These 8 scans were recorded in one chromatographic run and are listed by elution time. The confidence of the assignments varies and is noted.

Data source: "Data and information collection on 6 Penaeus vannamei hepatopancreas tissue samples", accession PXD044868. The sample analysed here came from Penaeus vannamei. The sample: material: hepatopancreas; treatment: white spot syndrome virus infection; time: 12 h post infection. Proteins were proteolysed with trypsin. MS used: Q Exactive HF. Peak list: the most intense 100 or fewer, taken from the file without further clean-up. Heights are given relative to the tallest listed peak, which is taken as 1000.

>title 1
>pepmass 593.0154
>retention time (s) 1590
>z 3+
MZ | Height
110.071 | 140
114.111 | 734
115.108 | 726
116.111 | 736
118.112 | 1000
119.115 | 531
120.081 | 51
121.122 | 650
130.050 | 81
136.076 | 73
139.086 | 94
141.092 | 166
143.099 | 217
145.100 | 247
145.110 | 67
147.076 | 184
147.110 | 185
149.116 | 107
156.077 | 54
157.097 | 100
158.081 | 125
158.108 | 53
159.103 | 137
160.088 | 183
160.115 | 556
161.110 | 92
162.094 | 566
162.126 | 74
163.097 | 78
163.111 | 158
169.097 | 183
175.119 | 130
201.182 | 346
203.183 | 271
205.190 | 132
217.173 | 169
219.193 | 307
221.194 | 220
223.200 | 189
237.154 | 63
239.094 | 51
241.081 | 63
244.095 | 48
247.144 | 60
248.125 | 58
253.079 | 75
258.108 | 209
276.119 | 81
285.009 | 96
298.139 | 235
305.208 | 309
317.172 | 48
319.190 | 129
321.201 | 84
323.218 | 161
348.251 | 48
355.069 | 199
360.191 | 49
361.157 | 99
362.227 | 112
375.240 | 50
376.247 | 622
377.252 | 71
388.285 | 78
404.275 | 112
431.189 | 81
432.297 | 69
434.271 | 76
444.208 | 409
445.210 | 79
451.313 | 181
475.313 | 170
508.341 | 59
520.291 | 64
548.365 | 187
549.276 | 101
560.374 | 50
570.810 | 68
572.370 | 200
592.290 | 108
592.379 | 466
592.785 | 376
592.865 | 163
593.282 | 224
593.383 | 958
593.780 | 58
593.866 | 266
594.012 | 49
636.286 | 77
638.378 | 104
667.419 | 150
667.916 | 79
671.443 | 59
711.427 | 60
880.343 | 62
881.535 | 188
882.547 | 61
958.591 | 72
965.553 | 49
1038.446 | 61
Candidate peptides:
1. (itraq8)-APVVETK(itraq8)PAEQ (near certain)
Molecular formula: C65[13C]14H133N19[15N]2O24; Error: +0.1 ppm; From protein: Protein CASC3 (C7M84_022640, A0A3R7PET7); Protein positions: 736-746; Cleavage: one end was not made by the enzyme; Residues whose order the peaks leave open: P2-V3, E5-K7, P8-A9
Peaks accounted for: 114.11 -> reporter; 115.11 -> reporter; 116.11 -> reporter; 118.11 -> reporter; 119.12 -> reporter; 121.12 -> reporter; 130.05 -> y1-NH3; 147.08 -> y1; 258.11 -> y2-H2O; 276.12 -> y2; 348.25 -> a1; 376.25 -> b1; 377.25 -> b1+i; 444.21 -> y4; 445.21 -> y4+i; 572.37 -> b3; 667.42 -> b7^2; 667.92 -> b7^2+i; 671.44 -> b4

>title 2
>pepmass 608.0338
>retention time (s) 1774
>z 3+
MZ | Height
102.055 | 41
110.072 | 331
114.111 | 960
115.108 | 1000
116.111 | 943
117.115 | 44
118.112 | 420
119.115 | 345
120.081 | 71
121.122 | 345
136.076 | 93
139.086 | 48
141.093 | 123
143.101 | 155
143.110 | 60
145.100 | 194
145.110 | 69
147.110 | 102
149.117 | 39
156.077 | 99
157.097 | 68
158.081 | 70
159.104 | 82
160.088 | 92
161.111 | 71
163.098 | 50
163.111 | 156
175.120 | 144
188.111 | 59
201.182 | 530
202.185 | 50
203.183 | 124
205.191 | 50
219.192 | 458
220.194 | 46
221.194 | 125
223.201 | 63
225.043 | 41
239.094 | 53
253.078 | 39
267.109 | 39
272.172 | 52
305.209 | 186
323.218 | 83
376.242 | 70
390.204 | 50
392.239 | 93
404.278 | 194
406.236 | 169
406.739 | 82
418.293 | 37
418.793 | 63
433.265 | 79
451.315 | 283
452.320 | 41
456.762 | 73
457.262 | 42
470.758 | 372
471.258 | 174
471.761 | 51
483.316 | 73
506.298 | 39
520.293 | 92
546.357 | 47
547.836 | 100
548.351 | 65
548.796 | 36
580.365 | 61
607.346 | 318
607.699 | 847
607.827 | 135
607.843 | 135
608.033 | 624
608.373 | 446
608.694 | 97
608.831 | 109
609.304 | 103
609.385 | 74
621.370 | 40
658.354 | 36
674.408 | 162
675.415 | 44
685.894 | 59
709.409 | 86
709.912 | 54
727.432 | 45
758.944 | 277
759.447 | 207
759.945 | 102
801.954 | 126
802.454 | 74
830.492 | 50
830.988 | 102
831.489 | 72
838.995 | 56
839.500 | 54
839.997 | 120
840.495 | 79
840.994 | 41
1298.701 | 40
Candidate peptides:
1. (itraq8)-VK(itraq8)EEFEK(itraq8) picked at isotope +1 (very likely)
Molecular formula: C62[13C]21H137N18[15N]3O23; Residues whose order the peaks leave open: none
Peaks accounted for: 102.06 -> Imm-E; 114.11 -> reporter; 115.11 -> reporter; 116.11 -> reporter; 117.12 -> reporter; 118.11 -> reporter; 119.12 -> reporter; 121.12 -> reporter; 404.28 -> b1; 418.79 -> b2^2; 451.32 -> y1; 452.32 -> y1+i; 483.32 -> b3^2; 547.84 -> b4^2; 580.37 -> y2; 607.70 -> parent^3; 608.03 -> parent^3+i; 608.37 -> parent^3+2i; 621.37 -> b5^2; 685.89 -> b6^2; 709.41 -> y6^2; 709.91 -> y6^2+i; 727.43 -> y3

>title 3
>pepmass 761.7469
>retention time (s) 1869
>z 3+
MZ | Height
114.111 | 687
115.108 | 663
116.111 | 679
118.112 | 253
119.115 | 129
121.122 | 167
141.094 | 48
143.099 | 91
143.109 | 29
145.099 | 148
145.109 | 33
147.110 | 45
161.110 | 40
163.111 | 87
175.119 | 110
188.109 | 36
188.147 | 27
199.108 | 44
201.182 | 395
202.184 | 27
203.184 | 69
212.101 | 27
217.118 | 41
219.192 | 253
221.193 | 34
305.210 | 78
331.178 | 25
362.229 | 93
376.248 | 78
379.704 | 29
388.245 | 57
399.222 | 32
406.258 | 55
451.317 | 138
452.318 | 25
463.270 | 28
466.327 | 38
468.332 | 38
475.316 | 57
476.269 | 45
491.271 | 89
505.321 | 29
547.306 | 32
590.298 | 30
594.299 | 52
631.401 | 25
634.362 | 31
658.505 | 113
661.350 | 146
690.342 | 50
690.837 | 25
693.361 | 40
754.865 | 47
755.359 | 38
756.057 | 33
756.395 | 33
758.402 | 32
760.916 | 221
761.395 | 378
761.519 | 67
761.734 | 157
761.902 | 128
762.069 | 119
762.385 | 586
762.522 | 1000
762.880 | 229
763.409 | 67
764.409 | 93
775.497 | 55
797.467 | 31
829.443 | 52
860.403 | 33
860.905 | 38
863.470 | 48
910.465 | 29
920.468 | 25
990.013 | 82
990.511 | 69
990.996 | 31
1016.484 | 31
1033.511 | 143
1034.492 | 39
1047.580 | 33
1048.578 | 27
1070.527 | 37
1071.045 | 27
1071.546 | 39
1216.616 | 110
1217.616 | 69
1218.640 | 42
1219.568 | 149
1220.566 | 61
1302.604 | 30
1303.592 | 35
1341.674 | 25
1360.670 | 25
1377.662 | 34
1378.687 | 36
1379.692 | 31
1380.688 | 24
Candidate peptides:
1. (itraq8)-GNANPAISQAEEPNIK(itraq8) with a sodium ion in place of a proton (+21.982 Da); the site is not settled (very likely)
From protein: Calcium-activated chloride channel regulator-1-like protein (A0A7U3TPT3); Protein positions: 308-323
Peaks accounted for: 114.11 -> reporter; 115.11 -> reporter; 116.11 -> reporter; 118.11 -> reporter; 119.12 -> reporter; 121.12 -> reporter; 305.21 -> tag ion; 362.23 -> b1; 388.25 -> y4^2; 451.32 -> y1; 452.32 -> y1+i; 476.27 -> b2; 547.31 -> b3; 661.35 -> b4; 756.06 -> parent-NH3^3; 756.40 -> parent-NH3^3+i; 758.40 -> b5; 761.73 -> parent^3; 762.07 -> parent^3+i; 763.41 -> y11^2; 775.50 -> y4; 829.44 -> b6; 1341.67 -> y9

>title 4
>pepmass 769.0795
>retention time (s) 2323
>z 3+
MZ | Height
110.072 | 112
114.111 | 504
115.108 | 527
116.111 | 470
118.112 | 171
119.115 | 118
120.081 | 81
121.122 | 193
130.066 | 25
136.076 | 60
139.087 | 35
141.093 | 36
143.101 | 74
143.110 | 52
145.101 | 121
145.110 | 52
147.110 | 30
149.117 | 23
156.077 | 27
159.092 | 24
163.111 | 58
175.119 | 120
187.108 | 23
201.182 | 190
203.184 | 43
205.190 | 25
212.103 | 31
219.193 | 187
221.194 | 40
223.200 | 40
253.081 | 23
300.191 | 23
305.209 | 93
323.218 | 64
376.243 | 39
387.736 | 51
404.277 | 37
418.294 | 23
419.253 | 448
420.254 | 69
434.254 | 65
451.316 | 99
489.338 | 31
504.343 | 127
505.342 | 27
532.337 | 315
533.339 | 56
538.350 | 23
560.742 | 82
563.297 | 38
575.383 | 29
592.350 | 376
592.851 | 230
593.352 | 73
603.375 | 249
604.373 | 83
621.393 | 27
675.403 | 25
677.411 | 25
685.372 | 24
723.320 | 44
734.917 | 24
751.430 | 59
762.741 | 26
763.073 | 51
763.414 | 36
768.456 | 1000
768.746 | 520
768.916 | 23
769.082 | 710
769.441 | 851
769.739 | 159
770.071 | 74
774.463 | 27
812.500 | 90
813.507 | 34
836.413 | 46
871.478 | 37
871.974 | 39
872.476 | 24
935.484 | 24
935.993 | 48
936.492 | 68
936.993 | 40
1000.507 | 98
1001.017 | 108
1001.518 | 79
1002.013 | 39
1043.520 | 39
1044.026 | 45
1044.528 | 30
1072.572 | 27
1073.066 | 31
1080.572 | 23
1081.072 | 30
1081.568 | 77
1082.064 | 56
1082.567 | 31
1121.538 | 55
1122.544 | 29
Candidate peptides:
1. (itraq8)-EEC(cam)IVADGASRPLLTVNR picked at isotope +1 (near certain)
Molecular formula: C90[13C]7H166N29[15N]O32S; From protein: Uncharacterized protein (C7M84_004999, A0A3R7N3M1); Protein positions: 66-83; Residues whose order the peaks leave open: A6-D7, G8-R11, P12-N17
Peaks accounted for: 114.11 -> reporter; 115.11 -> reporter; 116.11 -> reporter; 118.11 -> reporter; 119.12 -> reporter; 121.12 -> reporter; 175.12 -> y1; 434.25 -> b1; 563.30 -> b2; 592.35 -> y11^2; 592.85 -> y11^2+i; 593.35 -> y11^2+2i; 685.37 -> y13^2; 723.32 -> b3; 734.92 -> y14^2; 762.74 -> parent-H2O^3; 763.07 -> parent-NH3^3; 763.41 -> parent-NH3^3+i; 768.75 -> parent^3; 769.08 -> parent^3+i; 812.50 -> y7; 813.51 -> y7+i; 836.41 -> b4; 871.48 -> y16^2; 871.97 -> y16^2+i; 872.48 -> y16^2+2i; 935.48 -> b5; 935.99 -> y17^2; 936.49 -> y17^2+i; 936.99 -> y17^2+2i; 1121.54 -> b7; 1122.54 -> b7+i

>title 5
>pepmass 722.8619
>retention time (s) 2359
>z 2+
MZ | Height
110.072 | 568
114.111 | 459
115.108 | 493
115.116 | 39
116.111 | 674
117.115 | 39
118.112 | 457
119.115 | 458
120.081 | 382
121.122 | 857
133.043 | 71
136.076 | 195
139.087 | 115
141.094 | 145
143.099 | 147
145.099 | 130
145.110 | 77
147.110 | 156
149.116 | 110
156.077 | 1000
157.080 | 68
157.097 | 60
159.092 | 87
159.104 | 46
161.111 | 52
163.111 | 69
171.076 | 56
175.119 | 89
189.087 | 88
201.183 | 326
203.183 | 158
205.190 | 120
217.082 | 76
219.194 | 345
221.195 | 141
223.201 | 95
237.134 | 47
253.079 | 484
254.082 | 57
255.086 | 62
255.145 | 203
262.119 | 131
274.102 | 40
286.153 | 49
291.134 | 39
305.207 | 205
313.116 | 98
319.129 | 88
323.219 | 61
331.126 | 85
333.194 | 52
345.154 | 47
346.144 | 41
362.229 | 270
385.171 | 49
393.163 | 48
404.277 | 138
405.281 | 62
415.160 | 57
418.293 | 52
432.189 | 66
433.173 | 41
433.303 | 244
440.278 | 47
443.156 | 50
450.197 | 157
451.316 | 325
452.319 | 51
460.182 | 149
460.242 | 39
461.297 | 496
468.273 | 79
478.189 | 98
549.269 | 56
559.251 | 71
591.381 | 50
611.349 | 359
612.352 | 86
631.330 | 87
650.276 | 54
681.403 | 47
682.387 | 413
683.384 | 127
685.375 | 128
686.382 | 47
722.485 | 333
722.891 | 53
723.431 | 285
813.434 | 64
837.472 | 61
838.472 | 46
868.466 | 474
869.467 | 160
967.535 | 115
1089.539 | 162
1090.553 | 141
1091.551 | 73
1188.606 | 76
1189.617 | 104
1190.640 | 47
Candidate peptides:
1. SEGGFVWAC(cam)K(itraq8) (near certain)
Molecular formula: C58[13C]7H97N16[15N]O18S; Error: -2.1 ppm; From protein: isocitrate dehydrogenase (NADP(+)) (C7M84_010014, A0A3R7M382); Protein positions: 170-179; Residues whose order the peaks leave open: S1-E2
Peaks accounted for: 114.11 -> reporter; 115.11 -> reporter; 115.12 -> reporter; 116.11 -> reporter; 117.12 -> reporter; 118.11 -> reporter; 119.12 -> reporter; 121.12 -> reporter; 133.04 -> Imm-C(cam); 159.09 -> Imm-W; 189.09 -> a2; 217.08 -> b2; 262.12 -> internal GGF; 274.10 -> b3; 313.12 -> b4-H2O; 331.13 -> b4; 450.20 -> a5; 451.32 -> y1; 452.32 -> y1+i; 460.18 -> b5-H2O; 478.19 -> b5; 559.25 -> b6-H2O; 611.35 -> y2; 612.35 -> y2+i; 682.39 -> y3; 683.38 -> y3+i; 868.47 -> y4; 869.47 -> y4+i; 967.54 -> y5

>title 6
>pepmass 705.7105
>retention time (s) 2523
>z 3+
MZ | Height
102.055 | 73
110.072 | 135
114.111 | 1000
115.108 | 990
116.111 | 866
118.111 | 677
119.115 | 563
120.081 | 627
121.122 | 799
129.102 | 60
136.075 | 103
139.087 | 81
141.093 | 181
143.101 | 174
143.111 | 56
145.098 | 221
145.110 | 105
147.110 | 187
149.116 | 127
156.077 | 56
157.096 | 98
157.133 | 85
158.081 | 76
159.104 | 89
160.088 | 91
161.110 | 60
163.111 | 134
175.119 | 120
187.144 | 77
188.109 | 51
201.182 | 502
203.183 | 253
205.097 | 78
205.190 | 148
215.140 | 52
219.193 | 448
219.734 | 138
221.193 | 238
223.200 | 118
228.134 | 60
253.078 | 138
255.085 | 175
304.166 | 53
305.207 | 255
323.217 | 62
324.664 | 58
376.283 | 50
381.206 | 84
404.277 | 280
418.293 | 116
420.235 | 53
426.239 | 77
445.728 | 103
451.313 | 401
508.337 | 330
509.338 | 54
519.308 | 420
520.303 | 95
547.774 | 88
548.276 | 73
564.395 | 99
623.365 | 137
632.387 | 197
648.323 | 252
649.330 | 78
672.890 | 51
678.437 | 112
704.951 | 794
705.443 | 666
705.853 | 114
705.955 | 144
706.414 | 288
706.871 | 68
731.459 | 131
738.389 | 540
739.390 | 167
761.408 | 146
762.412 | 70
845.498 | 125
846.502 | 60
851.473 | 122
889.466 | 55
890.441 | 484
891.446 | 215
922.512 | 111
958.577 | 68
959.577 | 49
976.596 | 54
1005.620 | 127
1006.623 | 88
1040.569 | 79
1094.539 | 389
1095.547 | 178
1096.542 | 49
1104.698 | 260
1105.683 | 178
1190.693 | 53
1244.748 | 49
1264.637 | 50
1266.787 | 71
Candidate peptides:
1. (itraq8)-GGNDLEFGVAIN(deam)DGK(itraq8) (near certain)
Molecular formula: C78[13C]14H147N23[15N]2O31; Error: -0.4 ppm; From protein: Collagen alpha-1(V) chain (C7M84_020993, A0A423SAL8); Protein positions: 139-153; Residues whose order the peaks leave open: G1-D4, F7-G8
Peaks accounted for: 102.06 -> Imm-E; 114.11 -> reporter; 115.11 -> reporter; 116.11 -> reporter; 118.11 -> reporter; 119.12 -> reporter; 121.12 -> reporter; 228.13 -> internal GVA; 304.17 -> internal FGV; 426.24 -> y5^2; 451.31 -> y1; 508.34 -> y2; 509.34 -> y2+i; 623.37 -> y3; 648.32 -> b4; 649.33 -> b4+i; 738.39 -> y4; 739.39 -> y4+i; 761.41 -> b5; 762.41 -> b5+i; 851.47 -> y5; 890.44 -> b6; 891.45 -> b6+i; 922.51 -> y6; 1094.54 -> b8; 1095.55 -> b8+i; 1096.54 -> b8+2i; 1264.64 -> b10

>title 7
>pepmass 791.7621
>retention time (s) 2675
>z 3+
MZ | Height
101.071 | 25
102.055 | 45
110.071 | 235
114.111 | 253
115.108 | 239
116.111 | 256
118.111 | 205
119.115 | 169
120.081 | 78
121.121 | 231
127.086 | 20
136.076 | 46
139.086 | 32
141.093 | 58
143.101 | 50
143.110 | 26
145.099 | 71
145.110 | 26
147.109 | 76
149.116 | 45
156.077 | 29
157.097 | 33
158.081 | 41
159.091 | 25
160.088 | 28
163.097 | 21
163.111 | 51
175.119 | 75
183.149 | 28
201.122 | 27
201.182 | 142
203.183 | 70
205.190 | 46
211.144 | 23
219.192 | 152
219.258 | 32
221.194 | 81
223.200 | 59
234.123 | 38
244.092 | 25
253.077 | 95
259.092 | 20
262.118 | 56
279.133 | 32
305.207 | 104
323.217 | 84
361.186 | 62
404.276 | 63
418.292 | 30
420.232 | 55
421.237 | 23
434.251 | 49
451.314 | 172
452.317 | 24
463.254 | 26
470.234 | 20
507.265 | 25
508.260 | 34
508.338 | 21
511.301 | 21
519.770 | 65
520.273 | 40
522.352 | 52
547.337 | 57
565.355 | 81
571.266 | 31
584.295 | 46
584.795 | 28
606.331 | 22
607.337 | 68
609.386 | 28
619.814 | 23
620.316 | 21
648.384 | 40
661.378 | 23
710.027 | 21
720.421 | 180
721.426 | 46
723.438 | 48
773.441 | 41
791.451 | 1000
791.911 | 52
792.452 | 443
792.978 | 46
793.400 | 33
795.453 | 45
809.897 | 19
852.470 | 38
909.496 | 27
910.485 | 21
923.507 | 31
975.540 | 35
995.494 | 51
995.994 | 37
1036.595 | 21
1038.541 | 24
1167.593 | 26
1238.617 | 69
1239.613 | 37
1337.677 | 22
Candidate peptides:
1. (itraq8)-EITFN(deam)QEAVLAENSAK(itraq8) (likely)
2. (itraq8)-EITFNQ(deam)EAVLAENSAK(itraq8) (long shot)
Localization is not certain.
From protein: Putative serine/threonine-protein phosphatase 6 regulatory subunit 3 isoform X1 (C7M84_021486, A0A3R7PVR4); Protein positions: 515-530
Peaks accounted for for the first candidate: 101.07 -> Imm-Q; 102.06 -> Imm-E; 114.11 -> reporter; 115.11 -> reporter; 116.11 -> reporter; 118.11 -> reporter; 119.12 -> reporter; 121.12 -> reporter; 434.25 -> b1; 451.31 -> y1; 452.32 -> y1+i; 522.35 -> y2; 547.34 -> b2; 609.39 -> y3; 648.38 -> b3; 723.44 -> y4; 795.45 -> b4; 852.47 -> y5; 910.49 -> b5; 923.51 -> y6; 1036.60 -> y7; 1038.54 -> b6; 1167.59 -> b7; 1238.62 -> b8; 1239.61 -> b8+i; 1337.68 -> b9

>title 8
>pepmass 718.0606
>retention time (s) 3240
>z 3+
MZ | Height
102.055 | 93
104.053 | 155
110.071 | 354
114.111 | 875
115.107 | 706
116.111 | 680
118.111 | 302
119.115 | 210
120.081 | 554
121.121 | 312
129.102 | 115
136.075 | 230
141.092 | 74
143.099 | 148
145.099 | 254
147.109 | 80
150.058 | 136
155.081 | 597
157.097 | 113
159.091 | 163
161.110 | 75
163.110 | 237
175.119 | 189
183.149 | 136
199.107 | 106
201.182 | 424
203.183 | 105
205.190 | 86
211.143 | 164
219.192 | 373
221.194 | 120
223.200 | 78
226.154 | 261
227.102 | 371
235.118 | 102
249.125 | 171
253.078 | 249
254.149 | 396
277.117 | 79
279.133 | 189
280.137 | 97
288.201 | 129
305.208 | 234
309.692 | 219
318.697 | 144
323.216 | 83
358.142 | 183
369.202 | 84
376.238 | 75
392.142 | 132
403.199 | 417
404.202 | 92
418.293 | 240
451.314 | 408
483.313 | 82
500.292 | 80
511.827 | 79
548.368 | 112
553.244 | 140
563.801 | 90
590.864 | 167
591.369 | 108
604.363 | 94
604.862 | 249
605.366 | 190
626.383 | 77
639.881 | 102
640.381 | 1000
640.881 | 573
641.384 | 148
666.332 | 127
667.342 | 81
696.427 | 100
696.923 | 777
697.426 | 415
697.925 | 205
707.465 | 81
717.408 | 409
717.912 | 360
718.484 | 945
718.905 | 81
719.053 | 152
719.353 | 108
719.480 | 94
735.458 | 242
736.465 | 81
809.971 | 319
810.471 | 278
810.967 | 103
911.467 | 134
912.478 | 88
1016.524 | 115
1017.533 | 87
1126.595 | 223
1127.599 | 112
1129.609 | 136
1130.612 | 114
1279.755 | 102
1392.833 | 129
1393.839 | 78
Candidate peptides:
1. (itraq8)-K(itraq8)VEGWALPEMPGVM (near certain)
Molecular formula: C84[13C]14H158N22[15N]2O25S2; Error: -3.8 ppm; Cleavage: one end was not made by the enzyme; Residues whose order the peaks leave open: K1-E3, P8-E9, P11-G12
Peaks accounted for: 102.06 -> Imm-E; 104.05 -> Imm-M; 114.11 -> reporter; 115.11 -> reporter; 116.11 -> reporter; 118.11 -> reporter; 119.12 -> reporter; 121.12 -> reporter; 150.06 -> y1; 159.09 -> Imm-W; 249.13 -> y2; 254.15 -> internal PGV; 358.14 -> internal PEM; 403.20 -> y4; 404.20 -> y4+i; 483.31 -> b3^2; 511.83 -> b4^2; 604.86 -> b5^2; 605.37 -> b5^2+i; 640.38 -> b6^2; 640.88 -> b6^2+i; 641.38 -> b6^2+2i; 696.92 -> b7^2; 697.43 -> b7^2+i; 697.93 -> b7^2+2i; 809.97 -> b9^2; 810.47 -> b9^2+i; 810.97 -> b9^2+2i; 1279.76 -> b6; 1392.83 -> b7; 1393.84 -> b7+i